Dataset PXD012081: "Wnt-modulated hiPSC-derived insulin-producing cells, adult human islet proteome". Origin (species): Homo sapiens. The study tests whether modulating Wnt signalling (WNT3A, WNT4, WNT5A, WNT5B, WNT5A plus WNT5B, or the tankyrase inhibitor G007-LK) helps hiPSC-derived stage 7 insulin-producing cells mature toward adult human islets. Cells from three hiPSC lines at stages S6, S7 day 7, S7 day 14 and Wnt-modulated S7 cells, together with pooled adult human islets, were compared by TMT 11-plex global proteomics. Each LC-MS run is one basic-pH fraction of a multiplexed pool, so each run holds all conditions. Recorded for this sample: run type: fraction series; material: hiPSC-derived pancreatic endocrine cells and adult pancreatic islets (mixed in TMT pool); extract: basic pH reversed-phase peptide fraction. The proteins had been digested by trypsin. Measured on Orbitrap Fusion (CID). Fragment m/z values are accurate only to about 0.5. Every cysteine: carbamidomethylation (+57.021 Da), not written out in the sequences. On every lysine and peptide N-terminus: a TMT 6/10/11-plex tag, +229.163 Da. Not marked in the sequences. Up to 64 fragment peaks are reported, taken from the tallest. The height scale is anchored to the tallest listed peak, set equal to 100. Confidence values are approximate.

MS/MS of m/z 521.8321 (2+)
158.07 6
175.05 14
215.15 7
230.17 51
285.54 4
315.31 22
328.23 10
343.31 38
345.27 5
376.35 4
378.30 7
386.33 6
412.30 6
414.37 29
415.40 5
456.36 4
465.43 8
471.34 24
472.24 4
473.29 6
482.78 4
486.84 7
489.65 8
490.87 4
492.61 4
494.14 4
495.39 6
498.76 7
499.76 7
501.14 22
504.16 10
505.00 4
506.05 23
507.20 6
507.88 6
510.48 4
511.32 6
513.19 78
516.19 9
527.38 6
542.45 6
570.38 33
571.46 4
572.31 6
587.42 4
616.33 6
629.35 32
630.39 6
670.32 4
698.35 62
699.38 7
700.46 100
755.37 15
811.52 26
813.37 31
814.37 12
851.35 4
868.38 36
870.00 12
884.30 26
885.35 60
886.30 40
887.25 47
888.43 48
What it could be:
#1 LAGVQLGR, firm
Modifications: only the fixed ones
Elemental formula: C43[13C]4H84N13[15N]O12
Calculated monoisotopic mass: 1041.6498 Da
Mass error: -0.1 ppm
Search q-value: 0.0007
Protein's organism: Homo sapiens
Measured neutral mass: 1041.650 Da
Annotation:
700.46  y7
513.19  precursor-H2O²⁺
698.35  b5
343.31  b1
868.38  b7
570.38  b4
629.35  y6
414.37  b2
811.52  b6
471.34  b3
315.31  a1 or y6²⁺
175.05  y1
328.23  y3-NH3
215.15  y2-NH3
699.38  b5 13C
158.07  y1-NH3
473.29  y4
630.39  y6 13C
386.33  a2
572.31  y5
345.27  y3
415.40  b2 13C
571.46  b4 13C
472.24  b3 13C